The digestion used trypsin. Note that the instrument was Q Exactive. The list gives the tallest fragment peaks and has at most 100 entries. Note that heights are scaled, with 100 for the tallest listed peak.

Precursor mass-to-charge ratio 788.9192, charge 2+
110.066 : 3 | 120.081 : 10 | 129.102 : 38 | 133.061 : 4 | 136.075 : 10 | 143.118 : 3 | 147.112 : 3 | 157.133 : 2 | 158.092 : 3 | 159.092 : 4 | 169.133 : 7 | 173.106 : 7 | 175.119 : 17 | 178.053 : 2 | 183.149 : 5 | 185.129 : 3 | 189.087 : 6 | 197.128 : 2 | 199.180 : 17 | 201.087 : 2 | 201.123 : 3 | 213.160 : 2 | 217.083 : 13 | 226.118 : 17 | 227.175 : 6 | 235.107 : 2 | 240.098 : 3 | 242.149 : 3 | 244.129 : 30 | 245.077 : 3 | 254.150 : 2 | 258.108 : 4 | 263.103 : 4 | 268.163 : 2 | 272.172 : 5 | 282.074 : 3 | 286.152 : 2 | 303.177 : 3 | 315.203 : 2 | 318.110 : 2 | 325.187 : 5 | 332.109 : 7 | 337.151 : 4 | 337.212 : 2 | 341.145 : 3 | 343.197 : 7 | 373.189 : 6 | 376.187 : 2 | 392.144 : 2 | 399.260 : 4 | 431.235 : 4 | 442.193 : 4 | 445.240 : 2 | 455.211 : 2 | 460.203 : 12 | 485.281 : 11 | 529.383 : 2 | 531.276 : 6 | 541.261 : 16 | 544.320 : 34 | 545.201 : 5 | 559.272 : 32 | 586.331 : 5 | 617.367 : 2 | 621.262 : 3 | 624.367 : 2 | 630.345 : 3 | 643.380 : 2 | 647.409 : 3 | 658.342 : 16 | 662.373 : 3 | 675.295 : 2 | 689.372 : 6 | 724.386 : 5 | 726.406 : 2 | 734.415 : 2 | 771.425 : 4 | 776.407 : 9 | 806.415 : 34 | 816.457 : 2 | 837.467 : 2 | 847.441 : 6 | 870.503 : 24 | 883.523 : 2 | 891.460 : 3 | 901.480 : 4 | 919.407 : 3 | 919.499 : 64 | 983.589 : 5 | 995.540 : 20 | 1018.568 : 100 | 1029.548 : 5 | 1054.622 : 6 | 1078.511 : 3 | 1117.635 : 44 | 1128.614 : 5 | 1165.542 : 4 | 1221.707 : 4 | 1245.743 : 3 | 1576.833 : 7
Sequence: SEDKVVLFDLQQR
Probability: 99%
Mods: none
Chemical formula: C69H113N19O23
Precursor error: -1.2 ppm
Intensity explained: 58%
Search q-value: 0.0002
Observed mass: 1575.824 Da
Ions assigned: 120.081 immonium F, 158.092 y_1-17, 175.119 y_1, 189.087 a_2, 213.160 internal VL, 217.083 b_2, 235.107 internal FD-28, 242.149 internal LQ, 244.129 internal DK, 245.077 internal ED, 263.103 internal FD, 286.152 y_2-17, 303.177 y_2, 332.109 b_3, 343.197 internal DKV, 376.187 internal LFD, 431.235 y_3, 442.193 b_4-18, 460.203 b_4, 531.276 a_5, 541.261 b_5-18, 544.320 y_4, 559.272 b_5, 630.345 a_6, 658.342 b_6, 771.425 b_7, 806.415 y_6, 919.499 y_7, 1018.568 y_8, 1117.635 y_9, 1576.833 parent